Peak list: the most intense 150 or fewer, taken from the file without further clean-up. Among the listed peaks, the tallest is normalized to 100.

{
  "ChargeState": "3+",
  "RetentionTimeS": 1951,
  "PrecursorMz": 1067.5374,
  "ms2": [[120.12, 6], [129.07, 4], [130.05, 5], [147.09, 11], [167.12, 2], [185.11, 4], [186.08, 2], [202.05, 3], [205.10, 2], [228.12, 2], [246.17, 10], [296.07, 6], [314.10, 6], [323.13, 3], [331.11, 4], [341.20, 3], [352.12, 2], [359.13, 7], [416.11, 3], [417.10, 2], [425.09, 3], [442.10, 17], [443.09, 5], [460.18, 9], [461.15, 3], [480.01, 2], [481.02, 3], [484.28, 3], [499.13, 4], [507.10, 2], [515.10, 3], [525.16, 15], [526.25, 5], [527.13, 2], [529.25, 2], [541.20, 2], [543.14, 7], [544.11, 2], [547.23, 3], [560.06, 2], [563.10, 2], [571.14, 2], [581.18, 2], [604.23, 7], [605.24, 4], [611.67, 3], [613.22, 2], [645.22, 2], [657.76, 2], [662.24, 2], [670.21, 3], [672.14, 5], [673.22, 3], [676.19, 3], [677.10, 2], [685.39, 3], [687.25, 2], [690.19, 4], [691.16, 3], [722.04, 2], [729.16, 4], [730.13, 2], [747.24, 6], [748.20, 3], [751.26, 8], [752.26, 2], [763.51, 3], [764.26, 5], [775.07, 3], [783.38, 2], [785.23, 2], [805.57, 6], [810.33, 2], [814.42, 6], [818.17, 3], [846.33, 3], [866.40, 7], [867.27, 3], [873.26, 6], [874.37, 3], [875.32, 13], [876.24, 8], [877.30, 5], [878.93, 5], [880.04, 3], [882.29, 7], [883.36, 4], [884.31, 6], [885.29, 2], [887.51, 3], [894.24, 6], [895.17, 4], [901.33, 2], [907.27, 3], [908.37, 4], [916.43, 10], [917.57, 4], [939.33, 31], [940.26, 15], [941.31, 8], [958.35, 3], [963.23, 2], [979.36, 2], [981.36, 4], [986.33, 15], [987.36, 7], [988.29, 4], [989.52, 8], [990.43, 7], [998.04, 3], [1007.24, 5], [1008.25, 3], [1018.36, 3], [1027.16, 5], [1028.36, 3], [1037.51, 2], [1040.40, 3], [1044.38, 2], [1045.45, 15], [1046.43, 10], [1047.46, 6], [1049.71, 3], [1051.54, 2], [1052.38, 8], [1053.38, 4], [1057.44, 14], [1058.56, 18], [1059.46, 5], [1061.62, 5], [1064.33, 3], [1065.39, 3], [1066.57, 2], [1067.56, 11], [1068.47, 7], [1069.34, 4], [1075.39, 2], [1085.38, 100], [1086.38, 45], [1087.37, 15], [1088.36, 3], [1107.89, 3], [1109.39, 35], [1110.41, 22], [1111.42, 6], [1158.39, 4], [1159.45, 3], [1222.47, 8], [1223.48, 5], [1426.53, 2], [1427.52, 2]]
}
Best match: SNTLADRDIVPSEQTFGFLGLGMM(ox)GSTIVK, 85% or SNTLADRDIVPSEQTFGFLGLGM(ox)MGSTIVK, 10%
PTMs: oxidation on M24
Calculated monoisotopic mass: 3199.5893 Da
Mass error: +0.3 ppm
Matched intensity: 49%
Backbone bonds with an ion: 18 of 29
Protein: Cytokine-like nuclear factor N-PAC (Ndf, Q8T079)
Residues: 303-332
Organism: Drosophila melanogaster
Residues the ladder does not order: S1-L4, A5-D8, P11-F16
Annotation, assuming the first:
1085.38	b10
1086.38	b10 M+1
1109.39	y11
939.33	y9
1110.41	y11 M+1
1058.56	y20(2+)
442.10	y4-H2O or y8(2+)
940.26	y9 M+1
986.33	b9
1057.44	a10
147.09	y1
246.17	y2
916.43	b17(2+)
460.18	y4
1052.38	y10
1222.47	y12
751.26	y7
882.29	y8
604.23	y6
359.13	y3
987.36	b9 M+1
873.26	b8
1223.48	y12 M+1
883.36	y8 M+1
1053.38	y10 M+1
605.24	y6 M+1
874.37	b8 M+1
547.23	y5
416.11	b4
461.15	y4 M+1
529.25	y5-H2O
1427.52	y14 M+1
752.26	y7 M+1
1426.53	y14

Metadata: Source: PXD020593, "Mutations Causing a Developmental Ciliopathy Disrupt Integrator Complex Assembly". Species listed for the study: Drosophila melanogaster and Homo sapiens. Conditions of this sample: strain: S2. The digest was prepared with trypsin. Instrument used: Orbitrap Fusion. MS2 resolution: low (0.5 m/z tolerance).